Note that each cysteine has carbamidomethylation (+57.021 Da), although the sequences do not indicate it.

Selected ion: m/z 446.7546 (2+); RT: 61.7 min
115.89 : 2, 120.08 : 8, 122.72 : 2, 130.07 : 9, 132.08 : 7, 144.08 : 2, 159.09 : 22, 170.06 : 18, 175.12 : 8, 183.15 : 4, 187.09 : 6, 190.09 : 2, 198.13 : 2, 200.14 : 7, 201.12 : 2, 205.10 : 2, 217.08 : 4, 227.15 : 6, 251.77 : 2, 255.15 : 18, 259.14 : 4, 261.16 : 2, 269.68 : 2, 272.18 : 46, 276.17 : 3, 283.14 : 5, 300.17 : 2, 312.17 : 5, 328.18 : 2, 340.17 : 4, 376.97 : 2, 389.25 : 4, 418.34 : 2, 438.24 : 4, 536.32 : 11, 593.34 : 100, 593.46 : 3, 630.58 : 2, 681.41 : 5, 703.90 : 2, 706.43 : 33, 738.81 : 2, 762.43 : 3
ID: WIGFLTR
Confidence in the match: 99%
Other possibilities: none in contention
Formula: C44H65N11O9
Theoretical neutral mass: 891.4967 Da
Mass error: -2.3 ppm
Explained intensity: 64%
Bond coverage: 6 of 6
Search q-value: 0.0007
Species: Homo sapiens
Precursor neutral mass: 891.495 Da
Stretches of unproven order: none
Identified fragments:
m/z 120.08: immonium F
m/z 159.09: immonium W
m/z 175.12: y1
m/z 259.14: y2-NH3
m/z 261.16: FL internal
m/z 272.18: a2
m/z 276.17: y2
m/z 300.17: b2
m/z 389.25: y3
m/z 438.24: prec-NH3^2
m/z 536.32: y4
m/z 593.34: y5
m/z 706.43: y6

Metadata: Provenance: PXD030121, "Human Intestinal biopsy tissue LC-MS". This one is from Homo sapiens. Experimental condition: material: colon biopsy tissue; clinical group: severe ulcerative colitis; treatment: none (no infliximab history). Cleaved with trypsin. Measured on Orbitrap Exploris 480 (HCD).